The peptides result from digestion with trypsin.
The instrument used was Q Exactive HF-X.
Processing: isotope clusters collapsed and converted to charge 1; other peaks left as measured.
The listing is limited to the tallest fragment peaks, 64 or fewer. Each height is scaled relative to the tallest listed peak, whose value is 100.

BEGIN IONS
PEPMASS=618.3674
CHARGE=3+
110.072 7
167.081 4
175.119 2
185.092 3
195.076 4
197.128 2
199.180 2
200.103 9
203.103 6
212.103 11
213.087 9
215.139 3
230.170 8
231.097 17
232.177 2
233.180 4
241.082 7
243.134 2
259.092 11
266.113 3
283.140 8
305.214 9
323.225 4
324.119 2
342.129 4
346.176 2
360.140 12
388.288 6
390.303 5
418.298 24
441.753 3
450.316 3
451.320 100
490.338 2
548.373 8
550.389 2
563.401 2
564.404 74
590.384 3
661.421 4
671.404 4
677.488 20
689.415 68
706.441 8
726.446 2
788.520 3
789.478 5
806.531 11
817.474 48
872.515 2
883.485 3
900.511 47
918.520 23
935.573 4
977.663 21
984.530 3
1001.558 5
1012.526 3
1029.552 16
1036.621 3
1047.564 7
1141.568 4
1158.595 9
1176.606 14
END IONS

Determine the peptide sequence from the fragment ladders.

The neutral mass of the precursor (m/z 618.3674, 3+) is 1852.080 Da.

Reading the y ions from the C-terminus, with water plus a proton (19.018) as the start:
y1 451.320: +432.302 = K(+304.21)
y2 564.404: +113.084 = L/I
y3 677.488: +113.084 = L/I
y4 806.531: +129.043 = E
y5 935.573: +129.042 = E
y6 1036.621: +101.048 = T
Beyond the last y ion, up to the whole peptide (MH+): 816.47 = residues not identified by this step

The b ladder begins at 1.007 (a proton) and is read from the N-terminus:
b1 418.298: +417.291 = L/I with the terminal +304.21
b? 689.415: +271.117 = tentatively D + R, order unknown
b? 817.474: +128.059 = Q
b? 918.520: +101.046 = T
b? 1047.564: +129.044 = E
b? 1176.606: +129.042 = E
Final b -> MH+ less water: 658.47 = residues not identified by this step

Putting the steps together: [TMTpro]-L(271.117 Da)QTEELLK[TMTpro]. This is not a full sequence. L = Leu or Ile.

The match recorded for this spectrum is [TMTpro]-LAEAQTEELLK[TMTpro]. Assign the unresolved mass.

271.117 = AEA (calculated 271.117)
The peptide's calculated mass is 1852.080 Da.

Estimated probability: 0.99
Ion assignments:
mz,ion
200.10,int(AQ)
203.10,int(TE-CO)
213.09,int(TE-H2O)
215.14,int(EL-CO)
231.10,int(TE)
241.08,int(EE-H2O)
243.13,int(EL)
259.09,int(EE)
305.21,tag ion
342.13,int(TEE-H2O)
360.14,int(TEE)
390.30,a1
418.30,b1
451.32,y1
564.40,y2
590.38,a3
661.42,a4
671.40,b4-H2O
677.49,y3
689.42,b4
788.52,y4-H2O
789.48,a5
806.53,y4
817.47,b5
900.51,b6-H2O
918.52,b6
935.57,y5
1029.55,b7-H2O
1036.62,y6
1047.56,b7
1158.60,b8-H2O
1176.61,b8